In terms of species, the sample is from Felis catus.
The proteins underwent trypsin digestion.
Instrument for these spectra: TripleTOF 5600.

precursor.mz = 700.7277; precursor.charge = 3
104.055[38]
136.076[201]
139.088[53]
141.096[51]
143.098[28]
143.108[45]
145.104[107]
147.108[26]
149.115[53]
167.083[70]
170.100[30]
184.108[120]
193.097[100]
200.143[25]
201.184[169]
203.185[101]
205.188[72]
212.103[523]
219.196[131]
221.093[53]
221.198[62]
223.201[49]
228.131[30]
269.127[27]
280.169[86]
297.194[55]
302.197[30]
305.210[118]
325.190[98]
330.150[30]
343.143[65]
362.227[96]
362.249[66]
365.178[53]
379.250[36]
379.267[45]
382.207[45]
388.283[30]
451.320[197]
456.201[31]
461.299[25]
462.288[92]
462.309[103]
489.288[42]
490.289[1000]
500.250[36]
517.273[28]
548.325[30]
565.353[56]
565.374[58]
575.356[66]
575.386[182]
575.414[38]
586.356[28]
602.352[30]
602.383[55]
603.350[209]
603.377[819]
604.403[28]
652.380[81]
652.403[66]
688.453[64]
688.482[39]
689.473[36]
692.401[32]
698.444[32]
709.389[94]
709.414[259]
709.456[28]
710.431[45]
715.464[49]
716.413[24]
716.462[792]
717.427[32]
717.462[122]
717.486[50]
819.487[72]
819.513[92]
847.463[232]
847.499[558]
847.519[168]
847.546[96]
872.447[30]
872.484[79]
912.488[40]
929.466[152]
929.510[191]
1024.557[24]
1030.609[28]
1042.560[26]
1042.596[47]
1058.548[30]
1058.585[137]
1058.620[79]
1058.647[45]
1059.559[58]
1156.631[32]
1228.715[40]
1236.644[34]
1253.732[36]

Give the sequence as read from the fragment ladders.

The 3+ precursor ion, m/z 700.7277, has neutral mass 2099.161 Da.

In the y series, reading runs from the C-terminus and begins at water plus a proton (19.018):
y1 451.320: +432.302 = K(+304.21)
y2 565.353: +114.033 = N
y3 652.403: +87.050 = S
y4 709.414: +57.011 = G
y5 872.484: +163.070 = Y
y6 929.510: +57.026 = G
y7 1042.596: +113.086 = L/I
y8 1156.631: +114.035 = N
Gap from the last y ion to MH+: 943.54 = an unresolved gap

b ladder, starting at 1.007 for a proton, read from the N-terminus:
b2 490.289: +489.282 = a gap that fits A + N, or G + Q, after taking off the terminal +304.21 (order open)
b3 603.377: +113.088 = L/I
b4 716.462: +113.085 = L/I
b5 847.499: +131.037 = M
b7 1058.585: +211.086 = a gap that fits N + P (order open)

b 847.499 plus y 1156.631 differs from the neutral mass plus two protons by 97.05 = P

These steps get as far as [489.282 Da]LLMPNLGYGSNK(itraq8), leaving the gaps open. L stands for leucine or isoleucine, which have the same mass.

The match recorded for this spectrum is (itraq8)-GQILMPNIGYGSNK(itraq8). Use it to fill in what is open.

- (itraq8)-GQ: calculated 489.285, observed 489.282
The peptide's calculated mass is 2099.166 Da.

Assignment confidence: firm
Annotation:
451.320  y1
565.353  y2
652.403  y3
709.414  y4
872.484  y5
929.510  y6
1042.596  y7
1156.631  y8
490.289  b2
603.377  b3
716.462  b4
847.499  b5
1058.585  b7
1228.715  b9
548.325  y2-NH3
692.401  y4-NH3
912.488  y6-NH3
1024.557  y7-H2O
1236.644  y9-NH3
586.356  b3-NH3
698.444  b4-H2O
575.386  a3
819.513  a5
1030.609  a7
184.108  internal PN-CO
193.097  internal GY-CO
212.103  internal PN
221.093  internal GY
325.190  internal PNI
343.143  internal MPN
382.207  internal PNIG
104.055  M immonium
136.076  Y immonium
717.462  b4 isotope